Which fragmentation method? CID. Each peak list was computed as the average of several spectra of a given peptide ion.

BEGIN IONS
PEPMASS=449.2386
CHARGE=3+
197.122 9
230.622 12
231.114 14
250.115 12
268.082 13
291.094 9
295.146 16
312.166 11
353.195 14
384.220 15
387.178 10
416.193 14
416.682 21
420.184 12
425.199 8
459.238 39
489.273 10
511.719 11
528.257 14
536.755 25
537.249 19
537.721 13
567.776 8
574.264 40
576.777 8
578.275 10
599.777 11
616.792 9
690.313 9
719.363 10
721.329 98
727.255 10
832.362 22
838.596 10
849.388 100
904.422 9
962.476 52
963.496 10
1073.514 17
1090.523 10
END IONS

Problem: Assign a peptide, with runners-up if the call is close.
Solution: AAIQLQFDFHR
Estimated confidence: 0.99

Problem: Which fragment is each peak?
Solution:
- 459.238: y3
- 574.264: y4
- 721.329: y5
- 849.388: y6
- 425.199: y6++
- 962.476: y7
- 1090.523: y8
- 384.220: b4
- 295.146: y2-NH3
- 832.362: y6-NH3
- 416.193: y6-H2O++
- 416.682: y6-NH3++
- 1073.514: y8-NH3
- 536.755: y8-H2O++
- 537.249: y8-NH3++

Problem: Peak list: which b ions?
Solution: b4.

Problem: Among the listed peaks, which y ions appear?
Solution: y3, y4, y5, y6, y7 and y8.

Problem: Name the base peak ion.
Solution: Identity of m/z 849.388: y6 - the last 6 residues (QFDFHR), charge 1+.